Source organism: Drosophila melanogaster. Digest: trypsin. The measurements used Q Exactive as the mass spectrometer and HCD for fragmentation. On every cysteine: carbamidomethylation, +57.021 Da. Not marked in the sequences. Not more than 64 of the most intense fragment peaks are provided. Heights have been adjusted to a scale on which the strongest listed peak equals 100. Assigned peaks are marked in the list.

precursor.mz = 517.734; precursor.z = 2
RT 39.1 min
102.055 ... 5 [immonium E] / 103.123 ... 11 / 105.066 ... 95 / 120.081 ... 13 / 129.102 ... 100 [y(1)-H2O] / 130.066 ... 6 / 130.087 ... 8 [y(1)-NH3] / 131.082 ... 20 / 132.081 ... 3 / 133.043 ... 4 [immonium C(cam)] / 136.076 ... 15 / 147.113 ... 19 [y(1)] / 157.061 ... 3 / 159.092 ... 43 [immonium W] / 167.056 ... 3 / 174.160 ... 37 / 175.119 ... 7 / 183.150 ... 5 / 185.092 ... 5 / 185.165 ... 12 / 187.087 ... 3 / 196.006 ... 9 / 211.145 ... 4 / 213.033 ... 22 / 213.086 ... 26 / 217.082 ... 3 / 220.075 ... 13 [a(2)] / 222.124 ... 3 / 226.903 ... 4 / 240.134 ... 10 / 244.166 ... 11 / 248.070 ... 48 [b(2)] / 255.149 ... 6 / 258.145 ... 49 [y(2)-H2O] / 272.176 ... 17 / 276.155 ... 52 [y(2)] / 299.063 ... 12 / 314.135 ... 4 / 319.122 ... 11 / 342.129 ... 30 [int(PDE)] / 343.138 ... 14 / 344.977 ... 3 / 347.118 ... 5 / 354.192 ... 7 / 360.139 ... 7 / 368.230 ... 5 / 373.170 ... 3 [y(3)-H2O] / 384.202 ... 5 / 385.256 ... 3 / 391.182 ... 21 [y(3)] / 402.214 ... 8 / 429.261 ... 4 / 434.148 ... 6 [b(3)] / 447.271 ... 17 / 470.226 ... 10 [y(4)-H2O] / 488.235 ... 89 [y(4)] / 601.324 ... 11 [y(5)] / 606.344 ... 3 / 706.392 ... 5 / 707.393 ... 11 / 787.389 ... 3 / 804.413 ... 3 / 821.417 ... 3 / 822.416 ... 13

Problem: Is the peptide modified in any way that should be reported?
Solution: Modifications to report: none.

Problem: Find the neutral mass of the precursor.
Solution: In daltons, 1033.453, from (m/z − 1.00728) × 2.

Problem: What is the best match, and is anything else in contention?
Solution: SCWIPDEK (very strong)

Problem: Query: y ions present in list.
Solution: y1, y2, y3, y4 and y5.

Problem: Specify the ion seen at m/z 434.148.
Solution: The signal at m/z 434.148 corresponds to b(3), namely the first 3 residues (SCW), charge 1+.

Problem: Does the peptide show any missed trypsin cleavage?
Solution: Zero missed sites.

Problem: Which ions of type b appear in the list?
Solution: b2 and b3.